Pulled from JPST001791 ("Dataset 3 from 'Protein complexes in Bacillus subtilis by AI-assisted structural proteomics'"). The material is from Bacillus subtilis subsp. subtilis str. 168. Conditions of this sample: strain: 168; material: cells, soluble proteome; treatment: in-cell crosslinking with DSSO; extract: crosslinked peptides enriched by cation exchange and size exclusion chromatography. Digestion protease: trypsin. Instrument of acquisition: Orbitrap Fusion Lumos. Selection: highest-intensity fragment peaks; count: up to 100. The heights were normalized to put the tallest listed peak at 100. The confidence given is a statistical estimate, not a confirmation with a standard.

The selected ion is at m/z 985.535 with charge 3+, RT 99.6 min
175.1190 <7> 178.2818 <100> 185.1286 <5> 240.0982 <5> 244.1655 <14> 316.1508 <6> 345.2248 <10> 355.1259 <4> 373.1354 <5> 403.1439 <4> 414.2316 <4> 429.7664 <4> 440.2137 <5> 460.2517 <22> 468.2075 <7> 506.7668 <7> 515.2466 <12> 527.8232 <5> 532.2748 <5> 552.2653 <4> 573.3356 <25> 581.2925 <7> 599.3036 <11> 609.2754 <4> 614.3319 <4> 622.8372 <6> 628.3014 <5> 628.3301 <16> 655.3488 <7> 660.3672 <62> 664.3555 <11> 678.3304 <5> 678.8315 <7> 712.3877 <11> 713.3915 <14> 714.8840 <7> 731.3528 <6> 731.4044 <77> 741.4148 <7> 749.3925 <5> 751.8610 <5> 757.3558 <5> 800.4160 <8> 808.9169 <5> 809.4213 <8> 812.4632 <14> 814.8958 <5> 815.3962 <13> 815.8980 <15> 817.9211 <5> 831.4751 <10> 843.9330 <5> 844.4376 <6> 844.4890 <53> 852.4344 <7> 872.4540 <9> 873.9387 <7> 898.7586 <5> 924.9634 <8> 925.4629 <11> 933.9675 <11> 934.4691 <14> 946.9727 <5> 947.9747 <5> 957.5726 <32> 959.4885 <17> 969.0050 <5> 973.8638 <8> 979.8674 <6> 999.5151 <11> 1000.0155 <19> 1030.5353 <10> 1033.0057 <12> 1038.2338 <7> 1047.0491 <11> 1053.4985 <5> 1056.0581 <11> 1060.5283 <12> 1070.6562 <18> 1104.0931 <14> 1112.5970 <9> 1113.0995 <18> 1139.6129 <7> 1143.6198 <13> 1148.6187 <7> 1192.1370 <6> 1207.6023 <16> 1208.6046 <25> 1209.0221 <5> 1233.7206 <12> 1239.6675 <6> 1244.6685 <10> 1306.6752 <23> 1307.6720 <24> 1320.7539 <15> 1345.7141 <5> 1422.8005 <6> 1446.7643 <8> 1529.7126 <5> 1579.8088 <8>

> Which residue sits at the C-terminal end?
Arginine, symbol R.

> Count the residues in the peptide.
27 residues long.

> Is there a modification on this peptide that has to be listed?
No, none to report.

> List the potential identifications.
{"DRVQSILSMLTTTSTSYLLLASLDVAR": "99%"}

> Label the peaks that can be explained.
175.12 y1 +R
345.22 y3 +VA
460.25 y4 +D
573.34 y5 +L
660.37 y6 +S
731.40 y7 +A
844.49 y8 +L
957.57 y9 +L
1070.66 y10 +L
1233.72 y11 +Y
1320.75 y12 +S
812.46 b7
1030.54 b9 +SM
1143.62 b10 +L
1244.67 b11 +T
622.84 b11^2+
1345.71 b12 +T
1446.76 b13 +T
817.92 b15^2+ +ST
999.52 b18^2+ +SYL
1056.06 b19^2+ +L
1112.60 b20^2+ +L
713.39 y7-H2O
414.23 y8-NH3^2+
506.77 b9-H2O^2+
664.36 b12-H2O^2+
714.88 b13-H2O^2+
808.92 b15-H2O^2+
852.43 b16-H2O^2+
933.97 b17-H2O^2+
1047.05 b19-H2O^2+
1104.09 b20-NH3^2+
1139.61 b21-NH3^2+
1239.67 b23-NH3^2+
979.87 prec-NH3^3+
185.13 internal LA
316.15 internal SLD
809.42 b15-H2O^2+ 13C
934.47 b17-H2O^2+ 13C
1000.02 b18^2+ 13C
1113.10 b20^2+ 13C